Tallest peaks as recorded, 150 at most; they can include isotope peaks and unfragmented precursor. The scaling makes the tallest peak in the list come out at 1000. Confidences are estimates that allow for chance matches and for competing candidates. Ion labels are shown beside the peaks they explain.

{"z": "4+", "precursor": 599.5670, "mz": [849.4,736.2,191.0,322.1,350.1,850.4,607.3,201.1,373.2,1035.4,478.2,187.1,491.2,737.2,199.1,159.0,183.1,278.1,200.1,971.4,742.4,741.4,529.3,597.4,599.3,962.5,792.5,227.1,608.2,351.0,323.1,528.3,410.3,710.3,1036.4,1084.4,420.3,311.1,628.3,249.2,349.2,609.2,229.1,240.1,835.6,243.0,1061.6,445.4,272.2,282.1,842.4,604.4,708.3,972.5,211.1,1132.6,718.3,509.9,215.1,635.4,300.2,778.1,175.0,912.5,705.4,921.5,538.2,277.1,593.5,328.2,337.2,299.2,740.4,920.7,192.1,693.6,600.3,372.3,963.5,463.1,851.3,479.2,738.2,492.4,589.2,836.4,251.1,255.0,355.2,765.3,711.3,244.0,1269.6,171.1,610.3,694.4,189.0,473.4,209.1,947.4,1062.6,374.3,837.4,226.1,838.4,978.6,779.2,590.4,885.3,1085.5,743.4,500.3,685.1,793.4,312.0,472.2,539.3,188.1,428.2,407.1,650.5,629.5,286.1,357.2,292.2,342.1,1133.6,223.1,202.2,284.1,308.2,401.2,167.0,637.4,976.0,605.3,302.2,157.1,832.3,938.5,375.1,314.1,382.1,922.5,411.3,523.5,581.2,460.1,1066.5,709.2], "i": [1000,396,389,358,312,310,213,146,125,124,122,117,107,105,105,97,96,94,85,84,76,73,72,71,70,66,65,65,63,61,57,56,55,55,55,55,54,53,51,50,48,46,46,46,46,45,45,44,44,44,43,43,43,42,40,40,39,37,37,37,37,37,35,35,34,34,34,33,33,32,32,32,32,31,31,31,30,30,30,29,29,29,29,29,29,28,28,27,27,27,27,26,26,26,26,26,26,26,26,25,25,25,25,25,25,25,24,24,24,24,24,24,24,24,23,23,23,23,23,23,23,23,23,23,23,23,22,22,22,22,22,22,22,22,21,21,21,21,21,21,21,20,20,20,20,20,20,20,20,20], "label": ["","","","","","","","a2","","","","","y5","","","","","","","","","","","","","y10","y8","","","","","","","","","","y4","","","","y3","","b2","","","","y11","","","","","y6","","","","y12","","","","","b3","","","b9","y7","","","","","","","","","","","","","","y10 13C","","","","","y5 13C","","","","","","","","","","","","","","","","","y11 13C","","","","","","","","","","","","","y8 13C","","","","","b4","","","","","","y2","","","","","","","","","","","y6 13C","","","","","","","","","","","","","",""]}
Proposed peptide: EVAQQAVDADVHAVGISTLAAGHK(+8)
ID confidence: confident, 98%
Modified residues: a heavy SILAC label on K24
Chemical formula: C96[13C]6H167N29[15N]2O35
Precursor error: +0.3 ppm
Matched intensity: 11%
Backbone bonds with an ion: 14 of 23
Order not shown by the fragments: E1-V2, Q5-A9, D10-H12, G15-I16, H23-K24

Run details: Derived from Homo sapiens. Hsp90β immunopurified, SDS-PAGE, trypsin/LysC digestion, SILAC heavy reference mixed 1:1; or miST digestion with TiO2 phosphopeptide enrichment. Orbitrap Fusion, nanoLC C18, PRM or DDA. Recorded on Orbitrap Fusion. Low-resolution MS/MS; allow 0.5 m/z on fragment masses.